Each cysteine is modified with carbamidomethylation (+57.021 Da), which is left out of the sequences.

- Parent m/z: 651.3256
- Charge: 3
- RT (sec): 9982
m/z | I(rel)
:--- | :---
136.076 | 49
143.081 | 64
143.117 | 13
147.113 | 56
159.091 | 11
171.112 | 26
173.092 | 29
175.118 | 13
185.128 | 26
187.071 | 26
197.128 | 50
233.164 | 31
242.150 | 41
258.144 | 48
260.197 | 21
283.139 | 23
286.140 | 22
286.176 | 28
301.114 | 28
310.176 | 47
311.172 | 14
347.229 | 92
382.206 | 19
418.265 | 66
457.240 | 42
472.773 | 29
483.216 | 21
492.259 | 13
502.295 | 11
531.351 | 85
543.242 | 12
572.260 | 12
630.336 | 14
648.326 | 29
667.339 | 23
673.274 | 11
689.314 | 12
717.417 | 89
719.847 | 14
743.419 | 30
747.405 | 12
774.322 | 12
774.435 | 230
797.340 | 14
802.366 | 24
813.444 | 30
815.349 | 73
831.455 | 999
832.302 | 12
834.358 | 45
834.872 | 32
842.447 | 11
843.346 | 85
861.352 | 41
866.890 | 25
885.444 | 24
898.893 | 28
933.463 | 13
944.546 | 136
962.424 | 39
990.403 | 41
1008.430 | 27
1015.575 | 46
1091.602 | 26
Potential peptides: {"AAVSADSSGS[Formyl]FIGGGELASLK": "speculative", "AAVSADS[Formyl]SGSFIGGGELASLK": "speculative", "AAVSADSS[Formyl]GSFIGGGELASLK": "speculative", "AAVS[Formyl]ADSSGSFIGGGELASLK": "speculative"}
These differ only in where the modification sits.
Peaks accounted for, assuming the first:
| m/z | ion |
|---|---|
| 831.455 | y9 |
| 774.435 | y8 |
| 944.546 | y10 |
| 347.229 | y3 |
| 717.417 | y7 |
| 531.351 | y5 |
| 843.346 | b10-H2O |
| 418.265 | y4 |
| 143.081 | b2 |
| 147.113 | y1 |
| 258.144 | internal AVS |
| 861.352 | b10 |
| 242.150 | b3 |
| 990.403 | b11-H2O |
| 813.444 | y9-H2O |
| 472.773 | y10(2+) |
| 301.114 | internal GGGE |
| 1008.430 | b11 |
| 171.112 | internal AV |
| 187.071 | internal AD |
| 1091.602 | y11 |
| 185.128 | internal LA |
| 667.339 | y14-NH3(2+) |
| 260.197 | y2 |
| 382.206 | b5-H2O |
| 311.172 | b4-H2O |
| 143.117 | internal AV-CO |
| 689.314 | b8 |

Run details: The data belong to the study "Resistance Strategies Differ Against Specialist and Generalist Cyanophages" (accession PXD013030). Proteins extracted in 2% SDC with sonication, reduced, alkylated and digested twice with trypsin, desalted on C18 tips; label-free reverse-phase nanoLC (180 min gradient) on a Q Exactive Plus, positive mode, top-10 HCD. Sample details: organism: Synechococcus; treatment: uninfected. Peptides were produced with trypsin as the protease. The fragmentation method was HCD.